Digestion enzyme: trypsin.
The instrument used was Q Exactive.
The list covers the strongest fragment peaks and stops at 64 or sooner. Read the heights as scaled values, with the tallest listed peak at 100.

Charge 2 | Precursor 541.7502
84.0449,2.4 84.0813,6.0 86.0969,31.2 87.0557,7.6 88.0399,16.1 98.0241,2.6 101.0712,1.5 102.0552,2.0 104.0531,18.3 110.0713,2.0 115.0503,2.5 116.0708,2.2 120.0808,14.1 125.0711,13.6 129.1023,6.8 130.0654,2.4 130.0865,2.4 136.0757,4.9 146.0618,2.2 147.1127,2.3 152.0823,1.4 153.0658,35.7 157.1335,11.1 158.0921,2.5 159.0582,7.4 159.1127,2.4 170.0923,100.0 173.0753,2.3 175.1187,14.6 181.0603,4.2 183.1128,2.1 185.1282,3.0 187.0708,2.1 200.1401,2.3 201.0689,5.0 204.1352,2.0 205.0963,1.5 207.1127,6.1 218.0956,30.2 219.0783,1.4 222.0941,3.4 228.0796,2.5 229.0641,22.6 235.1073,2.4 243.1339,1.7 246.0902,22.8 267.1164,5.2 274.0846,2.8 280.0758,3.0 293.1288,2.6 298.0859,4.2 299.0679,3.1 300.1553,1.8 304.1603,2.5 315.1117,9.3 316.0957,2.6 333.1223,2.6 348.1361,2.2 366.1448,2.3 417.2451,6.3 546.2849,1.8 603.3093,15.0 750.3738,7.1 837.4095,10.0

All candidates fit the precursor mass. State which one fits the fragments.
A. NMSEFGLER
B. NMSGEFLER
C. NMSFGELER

C, that is, NMSFGELER.

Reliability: very strong, 99%
Peak labels:
  84.0449 immonium E-H2O
  86.0969 immonium L/I
  87.0557 a1
  102.0552 immonium E
  104.0531 immonium M
  120.0808 immonium F
  158.0921 y1-NH3
  175.1187 y1
  187.0708 internal-GE
  201.0689 internal-MS-H2O
  205.0963 internal-FG
  207.1127 internal-SF-CO
  218.0956 a2
  219.0783 internal-MS
  228.0796 b2-H2O
  229.0641 b2-NH3
  235.1073 internal-SF
  243.1339 internal-EL
  246.0902 b2
  300.1553 internal-GEL
  304.1603 y2
  315.1117 b3-H2O
  316.0957 b3-NH3
  333.1223 b3
  348.1361 internal-MSF-H2O
  366.1448 internal-MSF
  417.2451 y3
  546.2849 y4
  603.3093 y5
  750.3738 y6
  837.4095 y7